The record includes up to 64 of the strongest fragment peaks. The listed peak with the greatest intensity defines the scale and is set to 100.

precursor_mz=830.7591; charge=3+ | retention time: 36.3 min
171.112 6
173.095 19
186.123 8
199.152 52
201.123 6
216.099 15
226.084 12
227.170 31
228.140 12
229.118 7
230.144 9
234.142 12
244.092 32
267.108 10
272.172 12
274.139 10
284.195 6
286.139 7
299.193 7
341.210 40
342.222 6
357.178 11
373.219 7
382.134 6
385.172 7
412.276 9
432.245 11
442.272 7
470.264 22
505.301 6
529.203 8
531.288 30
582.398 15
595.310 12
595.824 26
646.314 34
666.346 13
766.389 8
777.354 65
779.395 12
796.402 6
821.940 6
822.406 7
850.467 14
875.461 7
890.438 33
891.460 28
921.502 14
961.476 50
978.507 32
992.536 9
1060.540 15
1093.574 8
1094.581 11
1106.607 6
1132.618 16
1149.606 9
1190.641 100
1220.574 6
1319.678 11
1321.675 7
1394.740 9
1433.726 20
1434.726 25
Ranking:
1) GKIIGIDLGTTNSC[Carbamidomethyl]VAIMDGTTPR 0.90
PTMs: carbamidomethylation on C14; Cleavages seen: 11 of 23; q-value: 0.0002; From protein: Chaperone protein DnaK (dnaK, P0A6Z0); Protein positions: 2-25; Species: Escherichia coli; Precursor neutral mass: 2489.255 Da; Order not shown by the fragments: G1-K2, I3-I6, D7-S13, G20-T21, P23-R24
Fragment ions:
- 186.123: b2
- 272.172: y2
- 284.195: int. IIG
- 286.139: int. GID
- 357.178: int. GTTP
- 373.219: y3
- 531.288: y5
- 582.398: b6
- 646.314: y6
- 777.354: y7
- 890.438: y8
- 961.476: y9
- 1060.540: y10
- 1220.574: y11

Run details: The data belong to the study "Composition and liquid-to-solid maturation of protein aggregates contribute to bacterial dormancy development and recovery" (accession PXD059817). Sample origin: Escherichia coli. Experimental condition: material: cells; extract: insoluble protein aggregates (detergent-washed pellet). Protease used: trypsin. Spectra from Q Exactive HF.